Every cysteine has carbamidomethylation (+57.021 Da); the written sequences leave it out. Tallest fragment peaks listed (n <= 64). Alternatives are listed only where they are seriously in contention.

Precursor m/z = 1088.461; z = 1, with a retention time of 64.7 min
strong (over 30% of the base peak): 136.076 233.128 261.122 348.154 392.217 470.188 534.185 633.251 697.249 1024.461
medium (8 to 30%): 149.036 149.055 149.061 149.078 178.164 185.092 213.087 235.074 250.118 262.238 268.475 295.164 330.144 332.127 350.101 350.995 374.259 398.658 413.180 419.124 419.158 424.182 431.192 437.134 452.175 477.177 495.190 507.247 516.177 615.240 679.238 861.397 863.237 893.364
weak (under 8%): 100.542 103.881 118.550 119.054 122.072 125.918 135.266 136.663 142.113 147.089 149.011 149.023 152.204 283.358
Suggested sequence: YPSM[+15.9949]SDPYL (prob. 99%)
PTMs: oxidation on M4
Monoisotopic mass: 1087.4532 Da
Cleavages seen: 6 of 8
Organism: Homo sapiens
Neutral mass: 1087.454 Da
Residues the ladder does not order: Y1-P2, Y8-L9
Fragment assignments:
- 534.185: int. PSM[+15.9949]SD
- 633.251: b6-CH4SO
- 261.122: b2
- 697.249: b6
- 233.128: a2
- 392.217: y3
- 1024.461: parent-CH4SO
- 136.076: Imm-Y
- 348.154: b3
- 679.238: b6-H2O
- 295.164: y2
- 861.397: y8-CH4SO
- 495.190: b4
- 477.177: b4-H2O
- 419.158: int. PSM[+15.9949]S
- 332.127: int. PSM[+15.9949]
- 893.364: b8-CH4SO
- 431.192: b4-CH4SO
- 437.134: int. SM[+15.9949]SD
- 507.247: y4
- 350.101: int. M[+15.9949]SD

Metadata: This one is from Homo sapiens. These peptides were analyzed without prior protease digestion. The peptides were measured on Orbitrap Fusion Lumos.